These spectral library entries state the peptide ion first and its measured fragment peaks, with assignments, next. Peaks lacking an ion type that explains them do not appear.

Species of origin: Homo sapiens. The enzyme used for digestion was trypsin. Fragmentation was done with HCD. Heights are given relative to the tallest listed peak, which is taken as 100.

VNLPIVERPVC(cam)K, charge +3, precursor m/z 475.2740
<peaks>
102.055: 43% [imm E]
129.102: 100% [y1-H2O+]
130.086: 21% [y1-NH3+]
147.113: 26% [y1+]
186.124: 13% [a2+]
197.092: 16% [b2-NH3+]
214.119: 52% [b2+]
307.144: 8% [y2+]
406.209: 7% [y3+]
482.273: 10% [int VERP]
500.784: 7% [y8++]
549.311: 27% [y9++]
788.409: 15% [y6+]
887.479: 39% [y7+]
1000.564: 16% [y8+]
1097.615: 11% [y9+]
</peaks>
Estimated confidence: high, 90%
Other possibilities: VNLPLVERPVC(cam)K, very low, 5%